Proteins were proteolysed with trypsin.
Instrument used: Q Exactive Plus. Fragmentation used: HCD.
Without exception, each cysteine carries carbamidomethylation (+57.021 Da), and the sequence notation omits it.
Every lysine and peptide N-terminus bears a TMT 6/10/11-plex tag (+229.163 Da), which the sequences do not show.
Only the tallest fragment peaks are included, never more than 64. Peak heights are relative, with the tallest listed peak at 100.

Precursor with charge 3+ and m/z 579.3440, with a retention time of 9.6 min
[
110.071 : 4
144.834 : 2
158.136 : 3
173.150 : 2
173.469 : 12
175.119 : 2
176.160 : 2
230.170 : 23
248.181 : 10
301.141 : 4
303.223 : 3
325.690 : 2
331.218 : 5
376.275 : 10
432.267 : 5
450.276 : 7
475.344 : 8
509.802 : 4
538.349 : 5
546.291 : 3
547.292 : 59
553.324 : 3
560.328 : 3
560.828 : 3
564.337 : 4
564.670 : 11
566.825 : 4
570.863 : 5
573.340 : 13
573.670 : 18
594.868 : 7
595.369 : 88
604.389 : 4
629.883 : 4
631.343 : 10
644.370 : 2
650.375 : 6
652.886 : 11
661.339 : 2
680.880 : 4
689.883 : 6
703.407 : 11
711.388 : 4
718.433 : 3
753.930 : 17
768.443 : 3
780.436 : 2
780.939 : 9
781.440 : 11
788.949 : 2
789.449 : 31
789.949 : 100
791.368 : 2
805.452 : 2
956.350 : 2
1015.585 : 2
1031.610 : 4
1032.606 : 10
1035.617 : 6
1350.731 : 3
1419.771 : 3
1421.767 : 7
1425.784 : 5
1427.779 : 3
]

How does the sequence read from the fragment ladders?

Given a precursor m/z of 579.3440 and a charge of 3+, the neutral mass equals 1735.010 Da.

With water plus a proton (19.018) as the starting point, the y ladder from the C-terminus reads:
y1 376.275: +357.257 = K(+229.16)
y2 475.344: +99.069 = V
y3 604.389: +129.045 = E
y4 718.433: +114.044 = N
Remainder from the last y ion to MH+: 1017.58 = an unassigned stretch

The b series goes from the N-terminus, and its starting value is a proton (1.007):
b1 331.218: +330.211 = T with the terminal +229.16
b2 432.267: +101.049 = T
b3 547.292: +115.025 = a gap consistent with D
b4 661.339: +114.047 = N

From b 661.339, y 718.433 and the neutral mass: 357.25 = K(+229.16)

What the steps support is TT[gap 115.025]NKNEVK; they leave the rest open.

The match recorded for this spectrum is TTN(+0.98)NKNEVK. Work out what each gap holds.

N(+0.98) accounts for the 115.025 gap (calc. 115.027).
Whole peptide: calculated 1735.008 Da, measured 1735.010.

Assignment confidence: very high, 98%
Assignments:
y6++	595.369
b3+	547.292
whole tag	230.170
p-NH3+++	573.670
p-H2O+++	573.340
y8++	703.407
y7++	652.886
y1+	376.275
b7++	631.343
y2+	475.344
y5++	538.349
b2+	432.267
b1+	331.218
b6++	566.825
b5++	509.802
b8++	680.880
y3+	604.389
y4+	718.433
a1+	303.223
y7-NH3++	644.370
b4+	661.339